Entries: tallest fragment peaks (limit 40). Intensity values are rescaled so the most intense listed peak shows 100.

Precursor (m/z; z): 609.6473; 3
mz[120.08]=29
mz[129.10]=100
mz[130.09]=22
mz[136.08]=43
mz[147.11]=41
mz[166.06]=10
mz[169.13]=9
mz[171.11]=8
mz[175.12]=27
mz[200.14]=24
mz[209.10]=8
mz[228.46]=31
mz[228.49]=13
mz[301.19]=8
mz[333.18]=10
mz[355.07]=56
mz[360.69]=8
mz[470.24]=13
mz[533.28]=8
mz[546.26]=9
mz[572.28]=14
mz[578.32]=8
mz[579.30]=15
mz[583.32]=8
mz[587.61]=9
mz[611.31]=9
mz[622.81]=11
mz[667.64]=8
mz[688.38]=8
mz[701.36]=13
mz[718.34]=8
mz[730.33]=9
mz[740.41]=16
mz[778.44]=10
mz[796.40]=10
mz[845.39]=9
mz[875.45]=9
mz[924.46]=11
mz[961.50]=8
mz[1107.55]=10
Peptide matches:
1) LVRGEQGYGFHLHGEK (probable, 90%)
Molecular formula: C82H123N25O23; Theoretical neutral mass: 1825.9224 Da; Precursor error: -1.3 ppm; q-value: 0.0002
Fragment annotation: 120.08 imm. F, 129.10 y1-H2O, 130.09 y1-NH3, 136.08 imm. Y, 147.11 y1, 333.18 y3, 360.69 y6^2+, 470.24 y4, 583.32 y5, 622.81 b11^2+, 740.41 b7, 924.46 y8, 1107.55 b10

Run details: The sample was obtained from Homo sapiens. Experimental condition: strain: HEK-293T; material: nuclear extract; extract: mNeonGreen-Trap immunoprecipitation. The proteins were cleaved with trypsin. Measured on Orbitrap Exploris 480 (HCD).